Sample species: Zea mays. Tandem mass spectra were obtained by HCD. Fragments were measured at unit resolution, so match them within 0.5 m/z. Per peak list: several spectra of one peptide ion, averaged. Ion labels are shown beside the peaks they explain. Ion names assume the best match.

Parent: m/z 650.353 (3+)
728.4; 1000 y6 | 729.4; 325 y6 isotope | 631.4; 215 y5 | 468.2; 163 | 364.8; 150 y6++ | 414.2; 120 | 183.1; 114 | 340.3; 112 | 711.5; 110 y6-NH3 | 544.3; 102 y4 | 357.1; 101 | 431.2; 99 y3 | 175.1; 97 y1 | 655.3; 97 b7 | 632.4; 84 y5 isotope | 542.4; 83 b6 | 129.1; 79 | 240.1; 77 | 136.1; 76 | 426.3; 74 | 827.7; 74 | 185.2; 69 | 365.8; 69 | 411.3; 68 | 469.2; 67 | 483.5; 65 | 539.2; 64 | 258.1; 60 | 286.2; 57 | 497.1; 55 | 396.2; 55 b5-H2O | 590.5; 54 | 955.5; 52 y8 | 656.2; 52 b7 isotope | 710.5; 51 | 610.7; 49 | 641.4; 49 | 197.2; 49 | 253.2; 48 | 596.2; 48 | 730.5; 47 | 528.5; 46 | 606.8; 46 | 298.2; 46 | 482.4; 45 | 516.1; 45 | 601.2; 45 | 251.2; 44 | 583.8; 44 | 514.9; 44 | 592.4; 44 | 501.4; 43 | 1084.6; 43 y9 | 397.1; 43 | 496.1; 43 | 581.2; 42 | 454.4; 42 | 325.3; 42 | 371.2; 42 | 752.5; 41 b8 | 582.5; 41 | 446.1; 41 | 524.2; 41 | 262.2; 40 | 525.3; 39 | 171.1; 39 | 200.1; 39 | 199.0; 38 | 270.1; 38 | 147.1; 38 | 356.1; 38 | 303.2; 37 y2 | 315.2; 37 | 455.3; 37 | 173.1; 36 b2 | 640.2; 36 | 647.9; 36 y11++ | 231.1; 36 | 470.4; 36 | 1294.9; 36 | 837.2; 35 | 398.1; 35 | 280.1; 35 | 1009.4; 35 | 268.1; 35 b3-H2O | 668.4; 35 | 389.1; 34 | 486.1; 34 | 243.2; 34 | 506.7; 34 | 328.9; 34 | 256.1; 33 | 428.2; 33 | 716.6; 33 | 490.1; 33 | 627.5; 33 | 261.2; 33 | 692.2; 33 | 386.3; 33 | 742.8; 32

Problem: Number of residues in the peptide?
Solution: The peptide is 18 residues long.

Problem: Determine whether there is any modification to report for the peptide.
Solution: Negative.

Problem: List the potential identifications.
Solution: GDLGAQIPLEQVPSIQQR
Confidence: 99%

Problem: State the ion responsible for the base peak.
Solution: That's y6 at m/z 728.4, in other words the last 6 residues (PSIQQR), charge 1+.